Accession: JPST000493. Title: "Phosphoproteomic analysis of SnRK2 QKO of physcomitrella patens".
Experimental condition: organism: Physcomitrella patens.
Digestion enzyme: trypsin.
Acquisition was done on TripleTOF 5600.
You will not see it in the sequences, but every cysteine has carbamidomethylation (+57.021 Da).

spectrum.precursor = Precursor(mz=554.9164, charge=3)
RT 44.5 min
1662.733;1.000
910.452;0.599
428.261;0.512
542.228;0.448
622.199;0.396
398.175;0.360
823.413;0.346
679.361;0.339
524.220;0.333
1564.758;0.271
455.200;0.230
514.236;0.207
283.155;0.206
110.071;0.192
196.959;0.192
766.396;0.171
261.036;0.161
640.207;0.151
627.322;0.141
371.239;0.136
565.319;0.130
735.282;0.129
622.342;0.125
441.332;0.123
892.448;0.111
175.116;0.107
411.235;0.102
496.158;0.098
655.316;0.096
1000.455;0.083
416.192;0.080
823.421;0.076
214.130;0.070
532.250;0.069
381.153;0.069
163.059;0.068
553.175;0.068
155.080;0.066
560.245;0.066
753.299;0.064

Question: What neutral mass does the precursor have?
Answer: 1661.727 Da, which is the difference m/z − 1.00728 multiplied by 3.

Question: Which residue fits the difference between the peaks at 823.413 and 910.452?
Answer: The gap is 87.039, which matches serine (S), residue mass 87.032.

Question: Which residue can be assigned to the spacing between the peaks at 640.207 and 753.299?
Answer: Subtraction gives 113.092, which matches the residue mass of leucine or isoleucine (L/I) (113.084).

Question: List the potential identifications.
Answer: RGS[Phospho]DGSISGSGGHGPVR (99%)

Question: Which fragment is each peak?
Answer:
- 175.12: y1
- 371.24: y3
- 428.26: y4
- 565.32: y5
- 622.34: y6
- 679.36: y7
- 766.40: y8
- 823.41: y9
- 910.45: y10
- 214.13: b2
- 496.16: b4
- 553.18: b5
- 640.21: b6
- 753.30: b7
- 411.24: y4-NH3
- 398.18: b4-H3PO4
- 455.20: b5-H3PO4
- 542.23: b6-H3PO4
- 622.20: b6-H2O
- 655.32: b7-H3PO4
- 735.28: b7-H2O
- 1662.73: prec
- 155.08: internal GP
- 110.07: imm H

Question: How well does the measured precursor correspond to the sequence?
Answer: Theoretical m/z 554.9163; mass error +0.2 ppm.

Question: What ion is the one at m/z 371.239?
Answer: m/z: 371.239 | Ion: y3 | Description: the last 3 residues (PVR), charge 1+